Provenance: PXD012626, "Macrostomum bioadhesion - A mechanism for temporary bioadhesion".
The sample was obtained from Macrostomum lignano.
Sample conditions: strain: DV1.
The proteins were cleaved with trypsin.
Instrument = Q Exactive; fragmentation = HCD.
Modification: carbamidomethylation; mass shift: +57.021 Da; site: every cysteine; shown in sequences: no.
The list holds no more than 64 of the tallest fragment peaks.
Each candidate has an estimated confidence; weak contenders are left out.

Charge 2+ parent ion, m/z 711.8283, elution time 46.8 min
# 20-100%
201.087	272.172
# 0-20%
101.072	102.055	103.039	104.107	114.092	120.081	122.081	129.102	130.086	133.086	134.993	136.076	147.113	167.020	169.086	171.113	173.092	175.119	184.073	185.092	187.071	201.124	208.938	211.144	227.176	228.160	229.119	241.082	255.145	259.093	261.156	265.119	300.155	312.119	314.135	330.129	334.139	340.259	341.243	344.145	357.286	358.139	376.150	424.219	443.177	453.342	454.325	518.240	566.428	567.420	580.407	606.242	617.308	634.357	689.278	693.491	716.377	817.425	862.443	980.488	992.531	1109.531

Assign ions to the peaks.
175.12 (y1 +R) | 272.17 (y2 +P) | 518.24 (y4 +MD) | 617.31 (y5 +V) | 716.38 (y6 +V) | 817.43 (y7 +T) | 980.49 (y8 +Y) | 1109.53 (y9 +E) | 185.09 (b2 +[Acetyl]-AA) | 314.14 (b3 +E) | 443.18 (b4 +E) | 606.24 (b5 +Y) | 255.15 (y2-NH3) | 689.28 (b6-H2O) | 173.09 (int. AE-CO) | 201.09 (int. AE) | 201.12 (int. TV) | 241.08 (int. EE-H2O) | 259.09 (int. EE) | 265.12 (int. YT) | 312.12 (int. AEE-H2O) | 330.13 (int. AEE) | 102.06 (imm(E)) | 136.08 (imm(Y))

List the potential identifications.
[Acetyl]-AAEEYTVVMDPR
Conf.: 0.90
Also possible: -